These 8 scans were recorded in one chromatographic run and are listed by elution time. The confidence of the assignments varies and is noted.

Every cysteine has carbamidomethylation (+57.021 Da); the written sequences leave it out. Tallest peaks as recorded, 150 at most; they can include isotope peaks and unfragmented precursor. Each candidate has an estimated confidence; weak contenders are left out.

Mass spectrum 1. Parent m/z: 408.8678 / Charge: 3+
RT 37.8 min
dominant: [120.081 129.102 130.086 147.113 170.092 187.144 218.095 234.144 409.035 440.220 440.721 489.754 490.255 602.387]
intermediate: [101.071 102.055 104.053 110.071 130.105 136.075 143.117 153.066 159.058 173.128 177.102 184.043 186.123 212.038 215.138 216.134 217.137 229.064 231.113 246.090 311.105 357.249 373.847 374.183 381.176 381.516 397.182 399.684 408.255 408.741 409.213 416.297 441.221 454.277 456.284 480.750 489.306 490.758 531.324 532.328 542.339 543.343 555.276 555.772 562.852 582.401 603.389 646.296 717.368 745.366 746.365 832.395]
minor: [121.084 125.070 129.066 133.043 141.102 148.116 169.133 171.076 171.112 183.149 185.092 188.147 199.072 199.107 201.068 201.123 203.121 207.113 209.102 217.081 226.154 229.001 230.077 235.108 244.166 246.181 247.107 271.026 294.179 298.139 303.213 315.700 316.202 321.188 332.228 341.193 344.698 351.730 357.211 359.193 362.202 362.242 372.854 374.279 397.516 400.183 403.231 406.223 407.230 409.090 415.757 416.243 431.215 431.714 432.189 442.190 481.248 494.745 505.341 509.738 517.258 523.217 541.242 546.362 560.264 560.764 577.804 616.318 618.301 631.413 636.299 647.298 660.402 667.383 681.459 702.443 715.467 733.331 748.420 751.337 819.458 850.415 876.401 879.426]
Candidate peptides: {"NMVSRLCESK at M+1": "confident"}
PTMs: only the fixed ones
Formula: C48H86N16O17S2
Matched intensity: 35%
Bonds covered: 8 of 9
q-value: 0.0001
Species: Homo sapiens
Assigned peaks:
y1: 147.113
y2: 234.144
y4: 523.217
y5: 636.299
y7: 879.426
y7++: 440.220
y8++: 489.754
y9++: 555.276
b2: 246.090
b4: 432.189
y1-H2O: 129.102
y1-NH3: 130.086
y2-H2O: 216.134
y8-H2O++: 480.750
b2-NH3: 229.064
a2: 218.095
imm E: 102.055
imm M: 104.053
imm C(cam): 133.043
y1-H2O M+1: 130.105
y1 M+1: 148.116
y7++ M+1: 440.721
y7++ M+2: 441.221
y8-H2O++ M+1: 481.248
y8++ M+1: 490.255
y8++ M+2: 490.758

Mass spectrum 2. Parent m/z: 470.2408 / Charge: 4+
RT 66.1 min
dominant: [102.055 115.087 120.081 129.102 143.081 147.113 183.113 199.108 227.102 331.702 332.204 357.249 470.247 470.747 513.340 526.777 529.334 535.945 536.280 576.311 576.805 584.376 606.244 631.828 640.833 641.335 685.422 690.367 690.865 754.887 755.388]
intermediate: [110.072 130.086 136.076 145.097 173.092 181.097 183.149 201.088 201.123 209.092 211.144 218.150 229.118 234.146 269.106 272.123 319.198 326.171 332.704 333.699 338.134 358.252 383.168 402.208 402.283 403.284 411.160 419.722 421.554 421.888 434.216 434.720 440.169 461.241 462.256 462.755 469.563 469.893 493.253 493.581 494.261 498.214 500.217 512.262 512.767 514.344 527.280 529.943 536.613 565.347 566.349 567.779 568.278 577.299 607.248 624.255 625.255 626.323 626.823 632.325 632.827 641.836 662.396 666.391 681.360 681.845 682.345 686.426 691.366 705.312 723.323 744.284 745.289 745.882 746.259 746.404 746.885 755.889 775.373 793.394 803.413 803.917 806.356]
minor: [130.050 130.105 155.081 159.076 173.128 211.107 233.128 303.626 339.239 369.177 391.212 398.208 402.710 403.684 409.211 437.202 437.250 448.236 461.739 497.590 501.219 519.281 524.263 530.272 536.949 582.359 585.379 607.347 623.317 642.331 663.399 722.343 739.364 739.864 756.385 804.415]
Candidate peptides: {"AAEPEVEVEVYRRDSK at M+1": "confident"}
PTMs: none
Formula: C80H129N23O29
Matched intensity: 43%
Bonds covered: 10 of 15
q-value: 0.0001
Species: Homo sapiens
Assigned peaks:
y1: 147.113
y2: 234.146
y7++: 462.256
y8++: 526.777
y9++: 576.311
y10++: 640.833
y11++: 690.367
y12++: 754.887
y13++: 803.413
y13+++: 535.945
y13++++: 402.208
b2: 143.081
b3: 272.123
b4: 369.177
b5: 498.214
y1-H2O: 129.102
y1-NH3: 130.086
y10-H2O++: 631.828
y11-H2O++: 681.360
y12-H2O++: 745.882
a2: 115.087
internal-PEV: 326.171
imm E: 102.055
imm Y: 136.076
y1-H2O M+1: 130.105
y7++ M+1: 462.755
y8++ M+1: 527.280
y13+++ M+1: 536.280
y13+++ M+2: 536.613
y13+++ M+3: 536.949
y10-H2O++ M+1: 632.325
y10-H2O++ M+2: 632.827
y10++ M+1: 641.335
y10++ M+2: 641.836
y11++ M+1: 690.865
y11++ M+2: 691.366
y12++ M+1: 755.388
y12++ M+2: 755.889
y12++ M+3: 756.385
y13++ M+1: 803.917
y13++ M+2: 804.415

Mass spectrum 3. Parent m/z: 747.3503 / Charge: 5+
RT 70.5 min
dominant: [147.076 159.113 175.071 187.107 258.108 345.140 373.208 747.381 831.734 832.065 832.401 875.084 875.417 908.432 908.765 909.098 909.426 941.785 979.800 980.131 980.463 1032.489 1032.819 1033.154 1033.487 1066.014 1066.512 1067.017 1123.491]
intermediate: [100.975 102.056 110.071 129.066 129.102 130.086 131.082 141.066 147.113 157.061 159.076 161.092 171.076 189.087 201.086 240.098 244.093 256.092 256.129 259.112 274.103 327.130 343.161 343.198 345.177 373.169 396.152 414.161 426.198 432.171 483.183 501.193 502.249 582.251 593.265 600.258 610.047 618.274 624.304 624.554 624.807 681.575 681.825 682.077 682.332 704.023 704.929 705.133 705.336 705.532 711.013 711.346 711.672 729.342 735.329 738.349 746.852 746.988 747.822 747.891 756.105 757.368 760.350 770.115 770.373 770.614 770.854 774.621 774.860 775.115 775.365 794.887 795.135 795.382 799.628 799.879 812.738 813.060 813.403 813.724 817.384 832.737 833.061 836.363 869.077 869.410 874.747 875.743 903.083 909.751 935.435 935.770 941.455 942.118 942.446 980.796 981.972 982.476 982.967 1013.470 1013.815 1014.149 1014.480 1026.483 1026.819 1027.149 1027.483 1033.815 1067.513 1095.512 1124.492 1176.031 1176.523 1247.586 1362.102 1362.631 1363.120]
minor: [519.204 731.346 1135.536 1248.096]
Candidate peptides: {"SSTSSSVGTDVTEGPAHPAPHTRLFHANEEEEPEK at M+2": "fairly confident", "SSTSSSVGTDVTEGPAHPAPHTRLFHAN(+0.98)EEEEPEK at M+1": "doubtful"}
PTMs: none
Formula: C157H240N46O60
Matched intensity: 63%
Bonds covered: 14 of 34
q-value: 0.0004
Species: Homo sapiens
Assigned peaks for the first candidate:
y1: 147.113
y3: 373.208
y3++: 187.107
y4: 502.249
y16++: 981.972
y18++: 1066.014
y18+++: 711.013
y21+++: 812.738
y22+++: 831.734
y23+++: 874.747
y24+++: 908.432
y25+++: 941.455
y26+++: 979.800
y27+++: 1013.470
y28+++: 1032.489
b2: 175.071
y1-H2O: 129.102
y1-NH3: 130.086
b2-H2O: 157.061
b3-H2O: 258.108
b4-H2O: 345.140
b5-H2O: 432.171
b6-H2O: 519.204
b7-H2O: 618.274
a2: 147.076
internal-GT-CO: 131.082
internal-GT-H2O: 141.066
internal-GT: 159.076
internal-ST-CO: 161.092
internal-ST-H2O: 171.076
internal-ST: 189.087
internal-NE: 244.093
internal-GTD-H2O: 256.092
internal-GTD: 274.103
internal-SVGT: 345.177
internal-VGTD: 373.169
imm E: 102.056
imm H: 110.071
b3-H2O M+1: 259.112
y18+++ M+1: 711.346
y22+++ M+1: 832.065
y22+++ M+2: 832.401
y22+++ M+3: 832.737
y23+++ M+1: 875.084
y23+++ M+2: 875.417
y24+++ M+1: 908.765
y24+++ M+2: 909.098
y24+++ M+3: 909.426
y25+++ M+1: 941.785
y25+++ M+2: 942.118
y25+++ M+3: 942.446
y26+++ M+1: 980.131
y26+++ M+2: 980.463
y26+++ M+3: 980.796
y16++ M+1: 982.476
y28+++ M+1: 1032.819
y28+++ M+2: 1033.154
y28+++ M+3: 1033.487
y18++ M+1: 1066.512
y18++ M+2: 1067.017
y18++ M+3: 1067.513

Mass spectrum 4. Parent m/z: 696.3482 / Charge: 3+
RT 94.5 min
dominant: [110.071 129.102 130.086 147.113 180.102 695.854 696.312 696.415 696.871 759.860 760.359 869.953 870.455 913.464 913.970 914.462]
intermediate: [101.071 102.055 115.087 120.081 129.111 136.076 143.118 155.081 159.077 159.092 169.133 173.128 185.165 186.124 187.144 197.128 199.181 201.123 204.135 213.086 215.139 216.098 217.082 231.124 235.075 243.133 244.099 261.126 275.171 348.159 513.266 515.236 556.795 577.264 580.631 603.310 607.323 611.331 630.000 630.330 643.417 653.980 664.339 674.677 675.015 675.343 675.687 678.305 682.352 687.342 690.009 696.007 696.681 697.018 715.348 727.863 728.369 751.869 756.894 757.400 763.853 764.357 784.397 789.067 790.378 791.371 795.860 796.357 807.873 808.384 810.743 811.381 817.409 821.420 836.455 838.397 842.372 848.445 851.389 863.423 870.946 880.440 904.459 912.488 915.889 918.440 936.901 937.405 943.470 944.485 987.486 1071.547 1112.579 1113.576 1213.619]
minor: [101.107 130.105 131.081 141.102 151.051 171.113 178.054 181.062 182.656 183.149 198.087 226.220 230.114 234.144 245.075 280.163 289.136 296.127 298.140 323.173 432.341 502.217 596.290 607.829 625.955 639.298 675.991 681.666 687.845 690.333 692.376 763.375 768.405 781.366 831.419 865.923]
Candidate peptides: {"LM(+15.99)SPENTLLQPREEEGVK at M+1": "leaning"}
Assigned peaks:
y1: 147.113
y6: 690.333
y8: 943.470
y9: 1071.547
y13++: 756.894
y14++: 821.420
y15++: 869.953
y16++: 913.464
b2: 261.126
b3: 348.159
b13++: 763.375
y1-H2O: 129.102
y1-NH3: 130.086
y16-H2O++: 904.459
b2-CH4SO: 197.128
parent-H2O+++: 690.009
imm Q: 101.071
imm K: 101.107
imm E: 102.055
y1-H2O M+1: 130.105
y13++ M+1: 757.400
y15++ M+1: 870.455
y16++ M+1: 913.970

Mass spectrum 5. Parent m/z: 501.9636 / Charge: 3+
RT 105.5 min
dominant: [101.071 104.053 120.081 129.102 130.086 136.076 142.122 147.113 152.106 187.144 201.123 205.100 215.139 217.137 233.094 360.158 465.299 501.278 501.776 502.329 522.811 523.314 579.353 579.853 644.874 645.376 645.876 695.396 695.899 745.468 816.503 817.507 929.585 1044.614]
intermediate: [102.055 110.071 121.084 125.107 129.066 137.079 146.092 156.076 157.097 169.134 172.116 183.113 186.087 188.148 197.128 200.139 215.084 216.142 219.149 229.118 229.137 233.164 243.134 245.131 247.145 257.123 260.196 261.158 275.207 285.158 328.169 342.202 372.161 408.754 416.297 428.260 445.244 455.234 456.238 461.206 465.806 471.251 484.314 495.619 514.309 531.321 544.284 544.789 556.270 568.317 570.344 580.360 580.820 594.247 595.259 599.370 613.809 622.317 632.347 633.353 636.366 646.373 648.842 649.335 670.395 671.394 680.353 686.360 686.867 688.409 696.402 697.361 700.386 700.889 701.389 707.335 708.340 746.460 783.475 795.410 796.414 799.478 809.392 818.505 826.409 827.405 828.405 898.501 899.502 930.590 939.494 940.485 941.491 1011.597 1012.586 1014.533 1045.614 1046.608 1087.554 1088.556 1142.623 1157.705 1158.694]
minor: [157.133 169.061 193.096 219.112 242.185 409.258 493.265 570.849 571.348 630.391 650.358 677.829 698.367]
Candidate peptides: {"LTMLDIASNRIKK at M+1": "confident"}
PTMs: none
Formula: C65H119N19O19S
Matched intensity: 58%
Bonds covered: 9 of 12
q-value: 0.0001
Species: Homo sapiens
Assigned peaks:
y1: 147.113
y2: 275.207
y6: 745.468
y7: 816.503
y7++: 408.754
y8: 929.585
y8++: 465.299
y9: 1044.614
y9++: 522.811
y10: 1157.705
y10++: 579.353
y11++: 644.874
y12++: 695.396
b2: 215.139
y1-H2O: 129.102
y1-NH3: 130.086
y7-NH3: 799.478
y10-H2O++: 570.344
y11-NH3++: 636.366
b2-H2O: 197.128
b3-H2O: 328.169
a2: 187.144
parent-H2O+++: 495.619
internal-LD-CO: 201.123
internal-TM-CO: 205.100
internal-TM-H2O: 215.084
internal-ML-CO: 217.137
internal-LD: 229.118
internal-TM: 233.094
internal-IK: 242.185
internal-ML: 245.131
internal-LDI: 342.202
internal-MLD: 360.158
internal-TMLD: 461.206
imm M: 104.053
a2 M+1: 188.148
b2 M+1: 216.142
y7++ M+1: 409.258
y9++ M+1: 523.314
y10-H2O++ M+1: 570.849
y10-H2O++ M+2: 571.348
y10++ M+1: 579.853
y10++ M+2: 580.360
y11++ M+1: 645.376
y11++ M+2: 645.876
y11++ M+3: 646.373
y12++ M+1: 695.899
y12++ M+2: 696.402
y7 M+1: 817.507
y7 M+2: 818.505
y8 M+1: 930.590
y9 M+1: 1045.614
y9 M+2: 1046.608

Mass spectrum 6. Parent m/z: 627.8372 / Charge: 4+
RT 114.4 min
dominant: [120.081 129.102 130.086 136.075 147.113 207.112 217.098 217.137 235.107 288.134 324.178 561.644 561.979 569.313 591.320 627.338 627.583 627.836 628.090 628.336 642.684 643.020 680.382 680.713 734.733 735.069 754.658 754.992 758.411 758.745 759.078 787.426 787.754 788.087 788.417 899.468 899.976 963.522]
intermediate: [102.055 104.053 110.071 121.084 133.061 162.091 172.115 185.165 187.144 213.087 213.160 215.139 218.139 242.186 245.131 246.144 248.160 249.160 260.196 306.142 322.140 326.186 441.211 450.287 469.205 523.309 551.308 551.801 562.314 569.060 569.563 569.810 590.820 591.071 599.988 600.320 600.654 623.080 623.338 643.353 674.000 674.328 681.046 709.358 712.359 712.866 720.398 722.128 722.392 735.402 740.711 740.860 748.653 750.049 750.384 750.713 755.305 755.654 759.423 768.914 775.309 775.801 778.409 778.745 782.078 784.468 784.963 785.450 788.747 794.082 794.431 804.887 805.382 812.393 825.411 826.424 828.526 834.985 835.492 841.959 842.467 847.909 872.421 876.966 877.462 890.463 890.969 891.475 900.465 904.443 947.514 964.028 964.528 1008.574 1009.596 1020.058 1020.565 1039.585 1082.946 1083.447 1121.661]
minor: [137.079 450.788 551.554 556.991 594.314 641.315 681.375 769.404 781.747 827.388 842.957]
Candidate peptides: {"FSAYIKN(+0.98)SRPEANEALERGLLK at M+1": "fairly confident"}
PTMs: deamidation on N7
Formula: C111H179N31O35
Matched intensity: 71%
Bonds covered: 14 of 21
Species: Homo sapiens
Assigned peaks:
y1: 147.113
y2: 260.196
y3++: 187.144
y7: 828.526
y8++: 450.287
y13++: 720.398
y15++: 841.959
y15+++: 561.644
y16++: 899.468
y16+++: 599.988
y17++: 963.522
y17+++: 642.684
y18++: 1020.058
y18+++: 680.382
y19+++: 734.733
y20+++: 758.411
y20++++: 569.060
y21+++: 787.426
y21++++: 590.820
b2: 235.107
b3: 306.142
b4: 469.205
b7: 825.411
b14++: 804.887
b17+++: 641.315
b19+++: 712.359
b20+++: 750.049
y1-H2O: 129.102
y1-NH3: 130.086
y2-H2O: 242.186
y16-H2O++: 890.463
b2-H2O: 217.098
b3-H2O: 288.134
a2: 207.112
a4: 441.211
parent-H2O++++: 623.080
parent-NH3++++: 623.338
parent++++: 627.583
internal-SAY: 322.140
imm E: 102.055
imm F: 120.081
imm Y: 136.075
imm F M+1: 121.084
imm Y M+1: 137.079
y8++ M+1: 450.788
y15+++ M+1: 561.979
y15+++ M+2: 562.314
y20++++ M+1: 569.313
y20++++ M+2: 569.563
y20++++ M+3: 569.810
y21++++ M+1: 591.071
y21++++ M+2: 591.320
y16+++ M+1: 600.320
y16+++ M+2: 600.654
parent++++ M+1: 627.836
parent++++ M+2: 628.090
parent++++ M+3: 628.336
y17+++ M+1: 643.020
y17+++ M+2: 643.353
y18+++ M+1: 680.713
y18+++ M+2: 681.046
y18+++ M+3: 681.375
y19+++ M+1: 735.069
y19+++ M+2: 735.402
b20+++ M+1: 750.384
b20+++ M+2: 750.713
y20+++ M+1: 758.745
y20+++ M+2: 759.078
y21+++ M+1: 787.754
y21+++ M+2: 788.087
y21+++ M+3: 788.417
b14++ M+1: 805.382
y15++ M+1: 842.467
y16-H2O++ M+1: 890.969
y16-H2O++ M+2: 891.475
y16++ M+1: 899.976
y17++ M+1: 964.028
y17++ M+2: 964.528
y18++ M+1: 1020.565

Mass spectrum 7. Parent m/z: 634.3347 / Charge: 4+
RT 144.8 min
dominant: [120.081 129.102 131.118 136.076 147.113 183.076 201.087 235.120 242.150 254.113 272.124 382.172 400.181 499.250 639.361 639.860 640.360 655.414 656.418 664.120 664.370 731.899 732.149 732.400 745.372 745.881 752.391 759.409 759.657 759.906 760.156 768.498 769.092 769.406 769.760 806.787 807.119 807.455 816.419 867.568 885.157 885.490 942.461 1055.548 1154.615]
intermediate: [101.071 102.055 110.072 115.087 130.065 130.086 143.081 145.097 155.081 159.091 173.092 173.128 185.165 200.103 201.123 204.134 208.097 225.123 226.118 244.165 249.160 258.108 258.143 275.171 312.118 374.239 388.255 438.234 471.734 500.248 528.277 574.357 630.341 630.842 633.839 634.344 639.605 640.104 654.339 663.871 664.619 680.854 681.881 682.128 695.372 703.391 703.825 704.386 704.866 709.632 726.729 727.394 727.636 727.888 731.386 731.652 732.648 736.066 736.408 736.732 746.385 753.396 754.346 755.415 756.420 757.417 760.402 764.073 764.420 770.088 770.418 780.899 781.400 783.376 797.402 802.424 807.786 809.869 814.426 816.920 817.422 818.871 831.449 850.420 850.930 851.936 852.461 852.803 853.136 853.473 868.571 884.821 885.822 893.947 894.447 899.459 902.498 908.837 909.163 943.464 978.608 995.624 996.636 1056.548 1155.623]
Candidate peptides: {"ARLGQLRGFMETEAAAQESLGLGK at M+1": "fairly confident"}
PTMs: none
Formula: C108H181N33O35S
Matched intensity: 15%
Bonds covered: 13 of 23
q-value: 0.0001
Species: Homo sapiens
Assigned peaks:
y1: 147.113
y2: 204.134
y4: 374.239
y5++: 244.165
y6: 574.357
y7: 703.391
y8: 831.449
y9: 902.498
y22+++: 769.406
b11++: 630.341
b12++: 680.854
b13++: 745.372
b14++: 780.899
b15++: 816.419
y1-H2O: 129.102
y1-NH3: 130.086
y8-NH3: 814.426
imm Q: 101.071
imm E: 102.055
imm F: 120.081
b11++ M+1: 630.842
b14++ M+1: 781.400
b15++ M+1: 816.920
b15++ M+2: 817.422

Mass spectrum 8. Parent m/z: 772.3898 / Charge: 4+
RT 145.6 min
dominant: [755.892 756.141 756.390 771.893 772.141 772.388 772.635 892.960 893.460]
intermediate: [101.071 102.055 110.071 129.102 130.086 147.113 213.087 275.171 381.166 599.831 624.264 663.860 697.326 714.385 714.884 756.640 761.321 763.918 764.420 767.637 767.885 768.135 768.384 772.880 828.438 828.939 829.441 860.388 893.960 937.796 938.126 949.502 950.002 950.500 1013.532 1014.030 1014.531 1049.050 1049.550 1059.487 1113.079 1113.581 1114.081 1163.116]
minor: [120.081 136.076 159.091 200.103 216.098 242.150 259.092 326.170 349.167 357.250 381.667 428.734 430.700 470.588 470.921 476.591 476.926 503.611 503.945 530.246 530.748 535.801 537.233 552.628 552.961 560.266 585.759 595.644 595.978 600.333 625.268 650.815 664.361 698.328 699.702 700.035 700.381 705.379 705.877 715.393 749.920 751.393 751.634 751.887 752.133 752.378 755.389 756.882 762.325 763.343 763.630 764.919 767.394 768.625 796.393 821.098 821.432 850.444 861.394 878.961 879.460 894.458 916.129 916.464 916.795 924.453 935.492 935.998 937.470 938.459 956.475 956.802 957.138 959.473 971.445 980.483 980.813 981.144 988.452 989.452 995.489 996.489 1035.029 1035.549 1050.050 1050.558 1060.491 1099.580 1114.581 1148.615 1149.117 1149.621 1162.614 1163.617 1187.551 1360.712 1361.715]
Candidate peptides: {"ARTRELETLQQTVEELQAQVHSM(+15.99)DGAK at M+2": "confident"}
PTMs: oxidation on M23
Formula: C127H214N40O47S
Matched intensity: 87%
Bonds covered: 18 of 26
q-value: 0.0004
Species: Homo sapiens
Assigned peaks:
y1: 147.113
y3: 275.171
y5: 537.233
y6: 624.264
y7: 761.321
y7++: 381.166
y8: 860.388
y8++: 430.700
y9: 988.452
y10: 1059.487
y10++: 530.246
y11: 1187.551
y12++: 650.815
b7++: 428.734
b9++: 535.801
b10++: 599.831
b11++: 663.860
b12++: 714.385
b12+++: 476.591
b13++: 763.918
b14++: 828.438
b14+++: 552.628
b15++: 892.960
b15+++: 595.644
b16++: 949.502
b17++: 1013.532
b18++: 1049.050
b18+++: 699.702
b19++: 1113.079
b20++: 1162.614
b21+++: 821.098
b24+++: 937.470
b25+++: 956.475
y1-H2O: 129.102
y1-NH3: 130.086
y6-CH4SO: 560.266
y7-CH4SO: 697.326
y7-CH4SO++: 349.167
y8-CH4SO: 796.393
y9-CH4SO: 924.453
y10-CH4SO: 995.489
y11-NH3++: 585.759
b12-H2O++: 705.379
parent-CH4SO++++: 755.892
parent-H2O++++: 767.394
parent-NH3++++: 767.637
parent++++: 771.893
internal-QA: 200.103
internal-LQ: 242.150
internal-EE: 259.092
imm Q: 101.071
imm E: 102.055
imm H: 110.071
y7++ M+1: 381.667
b12+++ M+1: 476.926
y10++ M+1: 530.748
b14+++ M+1: 552.961
b15+++ M+1: 595.978
b10++ M+1: 600.333
y6 M+1: 625.268
b11++ M+1: 664.361
y7-CH4SO M+1: 698.328
b18+++ M+1: 700.035
b12-H2O++ M+1: 705.877
b12++ M+1: 714.884
parent-CH4SO++++ M+1: 756.141
parent-CH4SO++++ M+2: 756.390
parent-CH4SO++++ M+3: 756.640
y7 M+1: 762.325
b13++ M+1: 764.420
b13++ M+2: 764.919
parent-NH3++++ M+1: 767.885
parent-NH3++++ M+2: 768.135
parent-NH3++++ M+3: 768.384
parent++++ M+1: 772.141
parent++++ M+2: 772.388
parent++++ M+3: 772.635
b21+++ M+1: 821.432
b14++ M+1: 828.939
b14++ M+2: 829.441
y8 M+1: 861.394
b15++ M+1: 893.460
b15++ M+2: 893.960
b15++ M+3: 894.458
b24+++ M+1: 937.796
b24+++ M+2: 938.126
b24+++ M+3: 938.459
b16++ M+1: 950.002
b16++ M+2: 950.500
b25+++ M+1: 956.802
b25+++ M+2: 957.138
y9 M+1: 989.452
y10-CH4SO M+1: 996.489
b17++ M+1: 1014.030
b17++ M+2: 1014.531
b18++ M+1: 1049.550
b18++ M+2: 1050.050
b18++ M+3: 1050.558
y10 M+1: 1060.491
b19++ M+1: 1113.581
b19++ M+2: 1114.081
b19++ M+3: 1114.581
b20++ M+1: 1163.116
b20++ M+2: 1163.617

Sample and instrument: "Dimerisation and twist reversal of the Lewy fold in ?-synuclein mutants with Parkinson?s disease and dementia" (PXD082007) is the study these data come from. organism=Homo sapiens. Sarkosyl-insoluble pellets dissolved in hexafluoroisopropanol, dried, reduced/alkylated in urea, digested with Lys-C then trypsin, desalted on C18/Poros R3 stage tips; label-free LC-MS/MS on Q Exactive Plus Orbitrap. Enzyme used for proteolysis: trypsin. Method used for fragmentation: HCD.